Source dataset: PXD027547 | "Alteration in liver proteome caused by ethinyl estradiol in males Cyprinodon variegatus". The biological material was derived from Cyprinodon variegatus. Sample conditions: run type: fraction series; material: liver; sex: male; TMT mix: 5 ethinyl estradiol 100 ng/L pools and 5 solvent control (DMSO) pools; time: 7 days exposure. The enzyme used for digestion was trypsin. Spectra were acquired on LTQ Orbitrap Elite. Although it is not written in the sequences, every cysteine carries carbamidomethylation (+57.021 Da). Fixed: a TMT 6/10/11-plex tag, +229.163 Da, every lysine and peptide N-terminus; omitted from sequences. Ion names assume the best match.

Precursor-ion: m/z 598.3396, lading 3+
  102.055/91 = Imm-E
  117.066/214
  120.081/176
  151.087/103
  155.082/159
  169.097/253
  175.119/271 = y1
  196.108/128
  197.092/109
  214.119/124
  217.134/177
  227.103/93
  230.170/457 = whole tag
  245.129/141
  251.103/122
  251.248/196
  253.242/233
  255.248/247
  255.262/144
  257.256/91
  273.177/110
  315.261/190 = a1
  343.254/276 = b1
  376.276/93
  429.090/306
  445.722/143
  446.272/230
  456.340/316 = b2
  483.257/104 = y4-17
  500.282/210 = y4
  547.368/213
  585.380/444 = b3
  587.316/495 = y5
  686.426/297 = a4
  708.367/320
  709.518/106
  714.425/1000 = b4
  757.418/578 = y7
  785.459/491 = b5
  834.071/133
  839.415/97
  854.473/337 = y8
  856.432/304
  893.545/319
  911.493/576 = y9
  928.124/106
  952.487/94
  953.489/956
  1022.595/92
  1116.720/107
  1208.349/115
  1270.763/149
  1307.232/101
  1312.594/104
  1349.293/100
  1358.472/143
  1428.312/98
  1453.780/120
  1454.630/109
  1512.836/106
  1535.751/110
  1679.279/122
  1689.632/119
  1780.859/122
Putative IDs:
  IIEEAPGPGISPEVR - very strong, 99%
PTMs: only the fixed ones | Elemental formula: C77[13C]4H134N19[15N]O25 | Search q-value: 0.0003 | Source protein: Methylcrotonoyl-CoA carboxylase subunit alpha, mitochondrial (A0A3Q2GJS0) | Taxon: Cyprinodon variegatus | Residues whose order the peaks leave open: G9-I10, P12-V14